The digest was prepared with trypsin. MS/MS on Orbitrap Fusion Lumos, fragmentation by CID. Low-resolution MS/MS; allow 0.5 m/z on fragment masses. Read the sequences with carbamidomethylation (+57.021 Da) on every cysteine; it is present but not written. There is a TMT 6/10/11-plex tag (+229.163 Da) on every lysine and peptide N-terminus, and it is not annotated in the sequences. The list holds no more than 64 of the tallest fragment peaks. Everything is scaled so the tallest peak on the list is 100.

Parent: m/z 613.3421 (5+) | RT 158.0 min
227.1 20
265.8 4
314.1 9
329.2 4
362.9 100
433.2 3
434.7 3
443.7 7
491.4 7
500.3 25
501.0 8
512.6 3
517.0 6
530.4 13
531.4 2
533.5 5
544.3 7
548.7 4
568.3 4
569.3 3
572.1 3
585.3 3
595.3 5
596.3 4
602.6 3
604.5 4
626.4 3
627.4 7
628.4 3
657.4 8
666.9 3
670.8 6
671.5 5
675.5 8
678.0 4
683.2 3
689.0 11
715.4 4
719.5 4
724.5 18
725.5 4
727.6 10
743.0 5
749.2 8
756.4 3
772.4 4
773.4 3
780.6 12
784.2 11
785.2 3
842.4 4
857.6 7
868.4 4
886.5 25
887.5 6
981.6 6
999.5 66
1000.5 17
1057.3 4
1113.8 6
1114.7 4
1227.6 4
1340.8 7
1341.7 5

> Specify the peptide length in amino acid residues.
25 residues in total.

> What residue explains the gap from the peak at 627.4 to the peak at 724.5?
Observed 97.1, residue mass 97.1, matched to proline (P).

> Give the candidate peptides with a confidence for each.
QEGLDGGLPEEVLFGNLDLLPPPGK
Match probability: 99%

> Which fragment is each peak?
y5++ (362.9), b8 or b17++ (999.5), b7 (886.5), b8++ (500.3), y5 (724.5), y3 (530.4), b13++ (784.2), b12++ (727.6), y4++ (314.1), y12++ (749.2), y11++ (675.5), b4 (657.4), b3 (544.3), y4 (627.4), b14++ (857.6), b8-H2O (981.6), b7 isotope (887.5), y8++ (533.5), b7-H2O (868.4), y3++ (265.8), y5 isotope (725.5), b5 (772.4), y2 (433.2), y4 isotope (628.4), y3 isotope (531.4)

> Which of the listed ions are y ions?
y2, y3, y4, y5, y8, y11 and y12.

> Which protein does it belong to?
Cell cycle and apoptosis regulator protein 2 (CCAR2, Q8N163), residues 764 to 788.

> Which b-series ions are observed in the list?
b3, b4, b5, b7, b8, b12, b13 and b14.

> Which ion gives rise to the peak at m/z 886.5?
Assignment for m/z 886.5: b7, i.e. the first 7 residues (QEGLDGG), charge 1+.